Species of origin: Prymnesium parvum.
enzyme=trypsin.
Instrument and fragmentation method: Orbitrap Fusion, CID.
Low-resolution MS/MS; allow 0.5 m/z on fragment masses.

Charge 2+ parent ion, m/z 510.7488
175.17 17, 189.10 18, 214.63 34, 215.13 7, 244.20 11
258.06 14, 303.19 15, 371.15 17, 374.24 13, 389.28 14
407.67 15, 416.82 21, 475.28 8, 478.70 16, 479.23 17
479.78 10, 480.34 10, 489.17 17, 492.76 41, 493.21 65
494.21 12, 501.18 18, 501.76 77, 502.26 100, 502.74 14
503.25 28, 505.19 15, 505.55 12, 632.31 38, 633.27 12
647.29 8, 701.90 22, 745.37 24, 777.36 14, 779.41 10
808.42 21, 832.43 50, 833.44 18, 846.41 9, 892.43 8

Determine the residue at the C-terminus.
Residue: arginine (R).

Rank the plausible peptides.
{"STSLEEAQR": 0.99}

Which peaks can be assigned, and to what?
175.17 [y1] | 189.10 [b2] | 258.06 [b3-H2O] | 303.19 [y2] | 371.15 [b4-H2O] | 374.24 [y3] | 389.28 [b4] | 416.82 [y7^2] | 501.76 [precursor-H2O^2] | 503.25 [y4] | 632.31 [y5] | 633.27 [y5 iso1] | 647.29 [b6] | 745.37 [y6] | 832.43 [y7] | 833.44 [y7 iso1] | 846.41 [b8]